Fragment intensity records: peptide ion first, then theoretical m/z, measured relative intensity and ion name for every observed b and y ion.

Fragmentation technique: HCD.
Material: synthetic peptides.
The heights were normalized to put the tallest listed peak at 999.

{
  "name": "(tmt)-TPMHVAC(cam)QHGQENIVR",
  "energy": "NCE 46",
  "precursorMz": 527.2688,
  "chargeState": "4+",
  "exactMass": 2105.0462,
  "peakList": [[175.119, 372, "y1"], [274.187, 78, "y2"], [331.218, 725, "b1"], [348.689, 372, "b4^2+"], [387.271, 39, "y3"], [398.223, 118, "b5^2+"], [428.271, 59, "b2"], [433.741, 59, "b6^2+"], [476.752, 59, "y8^2+"], [501.314, 157, "y4"], [559.311, 999, "b3"], [630.357, 98, "y5"], [696.370, 118, "b4"], [758.416, 78, "y6"], [795.438, 20, "b5"], [815.437, 411, "y7"], [952.496, 118, "y8"]]
}

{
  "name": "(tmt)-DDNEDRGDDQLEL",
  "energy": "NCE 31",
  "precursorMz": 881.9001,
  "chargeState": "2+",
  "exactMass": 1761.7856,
  "peakList": [[132.102, 10, "y1"], [261.145, 10, "y2"], [345.197, 90, "b1"], [460.224, 200, "b2"], [487.722, 50, "b6^2+"], [502.287, 20, "y4"], [516.233, 10, "b7^2+"], [573.747, 290, "b8^2+"], [595.270, 40, "y10^2+"], [631.260, 999, "b9^2+"], [695.289, 150, "b10^2+"], [703.310, 90, "b4"], [751.831, 190, "b11^2+"], [816.353, 290, "b12^2+"], [818.337, 180, "b5"], [945.464, 130, "y8"], [974.438, 10, "b6"], [1060.491, 40, "y9"], [1146.486, 10, "b8"], [1261.513, 30, "b9"], [1303.576, 80, "y11"], [1389.572, 10, "b10"], [1418.603, 30, "y12"]]
}

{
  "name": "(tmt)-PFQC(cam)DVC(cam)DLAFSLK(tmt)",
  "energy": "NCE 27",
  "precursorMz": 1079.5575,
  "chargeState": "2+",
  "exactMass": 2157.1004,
  "peakList": [[376.276, 999, "y1"], [474.291, 296, "b2"], [489.360, 370, "y2"], [576.392, 629, "y3"], [602.350, 370, "b3"], [723.460, 407, "y4"], [762.381, 148, "b4"], [794.497, 259, "y5"], [877.408, 814, "b5"], [907.581, 888, "y6"], [976.476, 259, "b6"], [1022.608, 111, "y7"], [1136.507, 111, "b7"], [1182.639, 259, "y8"], [1251.534, 555, "b8"], [1281.707, 370, "y9"], [1364.618, 111, "b9"], [1396.734, 74, "y10"], [1435.655, 185, "b10"], [1556.765, 74, "y11"], [1582.723, 111, "b11"], [1669.755, 37, "b12"], [1782.839, 74, "b13"]]
}

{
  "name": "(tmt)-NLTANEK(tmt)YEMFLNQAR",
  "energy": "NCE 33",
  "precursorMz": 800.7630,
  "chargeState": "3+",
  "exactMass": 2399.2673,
  "peakList": [[175.119, 749, "y1"], [344.213, 500, "b1"], [457.297, 250, "b2"], [488.258, 250, "y4"], [615.366, 749, "b7^2+"], [696.898, 500, "b8^2+"], [748.410, 250, "y6"], [761.419, 999, "b9^2+"], [764.911, 500, "y10^2+"], [826.940, 749, "b10^2+"], [879.451, 250, "y7"], [886.454, 500, "y12^2+"], [900.474, 749, "b11^2+"], [957.016, 250, "b12^2+"], [972.496, 749, "y14^2+"], [1029.038, 500, "y15^2+"], [1113.585, 250, "b15^2+"]]
}

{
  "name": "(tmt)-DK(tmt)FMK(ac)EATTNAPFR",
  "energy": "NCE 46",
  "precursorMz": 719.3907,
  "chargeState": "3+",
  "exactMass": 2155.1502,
  "peakList": [[175.119, 999, "y1"], [322.187, 80, "y2"], [345.197, 849, "b1"], [351.731, 200, "b2^2+"], [419.240, 529, "y3"], [425.265, 390, "b3^2+"], [490.277, 470, "y4"], [490.786, 410, "b4^2+"], [575.838, 579, "b5^2+"], [604.320, 120, "y5"], [640.360, 679, "b6^2+"], [675.878, 250, "b7^2+"], [702.455, 180, "b2"], [705.368, 200, "y6"], [726.402, 100, "b8^2+"], [806.416, 210, "y7"], [849.523, 100, "b3"], [877.453, 340, "y8"], [980.564, 100, "b4"], [1006.495, 150, "y9"], [1176.601, 90, "y10"], [1307.641, 100, "y11"]]
}